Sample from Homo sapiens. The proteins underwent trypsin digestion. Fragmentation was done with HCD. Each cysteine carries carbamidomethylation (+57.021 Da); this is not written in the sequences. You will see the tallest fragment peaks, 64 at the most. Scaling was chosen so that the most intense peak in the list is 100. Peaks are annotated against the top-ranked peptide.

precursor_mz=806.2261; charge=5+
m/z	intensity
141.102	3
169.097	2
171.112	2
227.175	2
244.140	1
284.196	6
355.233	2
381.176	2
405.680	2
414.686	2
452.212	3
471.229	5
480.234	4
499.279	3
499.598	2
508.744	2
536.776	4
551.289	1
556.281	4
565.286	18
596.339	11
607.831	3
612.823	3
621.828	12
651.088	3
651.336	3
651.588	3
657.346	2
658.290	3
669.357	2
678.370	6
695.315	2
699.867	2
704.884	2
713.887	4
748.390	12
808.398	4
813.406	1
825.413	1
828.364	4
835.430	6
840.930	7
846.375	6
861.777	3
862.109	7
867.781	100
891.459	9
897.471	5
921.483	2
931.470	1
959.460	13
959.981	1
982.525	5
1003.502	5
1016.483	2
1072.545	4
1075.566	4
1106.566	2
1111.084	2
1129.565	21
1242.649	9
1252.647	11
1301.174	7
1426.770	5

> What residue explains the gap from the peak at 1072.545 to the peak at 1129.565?
The residue mass of glycine (G) is 57.021, which matches the gap of 57.020.

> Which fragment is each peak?
141.10 is internal AP-28; 169.10 is internal AP; 171.11 is internal LG; 227.18 is internal LL; 244.14 is b(2); 284.20 is internal LLG; 355.23 is internal GLLA; 381.18 is internal PPGE; 414.69 is b(8)-18(2+); 452.21 is internal PPGEA; 471.23 is b(9)-18(2+); 480.23 is b(9)(2+); 536.78 is b(10)(2+); 556.28 is b(11)-18(2+); 565.29 is b(11)(2+); 596.34 is y(6); 612.82 is b(12)-18(2+); 621.83 is b(12)(2+); 651.34 is y(12)(2+); 678.37 is b(13)(2+); 699.87 is y(13)(2+); 704.88 is b(14)-18(2+); 713.89 is b(14)(2+); 748.39 is y(14)(2+); 828.36 is b(8)-18; 835.43 is y(24)(3+); 840.93 is y(16)(2+); 846.38 is b(8); 867.78 is y(25)(3+); 891.46 is y(26)(3+); 897.47 is y(17)(2+); 931.47 is a(9); 959.46 is b(9); 982.53 is y(19)(2+); 1072.55 is b(10); 1075.57 is y(20)(2+); 1111.08 is y(21)(2+); 1129.57 is b(11); 1242.65 is b(12); 1252.65 is y(24)(2+); 1301.17 is y(25)(2+); 1426.77 is b(14)

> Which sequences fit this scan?
SRPMAN(+0.98)STLLGLLAPPGEAWGILGQPPNRPNHSPPPSAK
Reliability: near certain